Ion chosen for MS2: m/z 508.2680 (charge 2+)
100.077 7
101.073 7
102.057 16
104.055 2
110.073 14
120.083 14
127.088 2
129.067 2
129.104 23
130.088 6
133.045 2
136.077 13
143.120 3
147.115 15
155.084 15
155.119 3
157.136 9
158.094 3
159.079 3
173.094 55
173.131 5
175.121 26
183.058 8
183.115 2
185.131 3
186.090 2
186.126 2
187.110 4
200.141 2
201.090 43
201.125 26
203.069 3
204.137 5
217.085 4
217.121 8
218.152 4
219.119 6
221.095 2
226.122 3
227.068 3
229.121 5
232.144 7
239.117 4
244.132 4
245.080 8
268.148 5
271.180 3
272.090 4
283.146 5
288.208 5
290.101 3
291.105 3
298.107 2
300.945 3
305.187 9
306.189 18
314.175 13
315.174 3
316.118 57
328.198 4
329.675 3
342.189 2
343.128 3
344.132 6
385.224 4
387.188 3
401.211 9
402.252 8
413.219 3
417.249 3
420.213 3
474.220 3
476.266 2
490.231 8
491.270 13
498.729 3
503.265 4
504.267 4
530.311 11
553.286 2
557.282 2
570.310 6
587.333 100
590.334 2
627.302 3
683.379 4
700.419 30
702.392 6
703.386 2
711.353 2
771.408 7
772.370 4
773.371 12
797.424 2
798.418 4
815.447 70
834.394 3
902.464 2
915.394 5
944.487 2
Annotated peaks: 101.07 is Q immonium, 102.06 is E immonium, 158.09 is y1-NH3, 173.09 is a2, 175.12 is y1, 186.09 is int GQ, 201.09 is b2, 201.13 is int DI-CO, 217.09 is int ED-CO, 227.07 is int ED-H2O, 229.12 is int DI, 245.08 is int ED, 271.18 is y2-NH3, 288.21 is y2, 298.11 is b3-H2O, 316.12 is b3, 385.22 is y3-NH3, 402.25 is y3, 413.22 is int IGQN, 530.31 is y4, 570.31 is y5-NH3, 587.33 is y5, 700.42 is y6, 798.42 is y7-NH3, 815.45 is y7, 944.49 is y8
Proposed sequence: AEDIGQNLR
Conf.: 99%
Chemical formula: C41H70N14O16 | Theoretical neutral mass: 1014.5094 Da | Precursor error: +11.8 ppm | Matched intensity: 55% | Neutral mass: 1014.521 Da | Stretches of unproven order: none

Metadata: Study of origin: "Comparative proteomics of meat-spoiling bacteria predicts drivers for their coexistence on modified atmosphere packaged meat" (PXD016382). The sample: material: bacterial cells; medium: meat simulation medium; time: exponential growth phase. Enzymatic digestion was performed using trypsin. Spectra were recorded on Q Exactive HF-X using HCD fragmentation.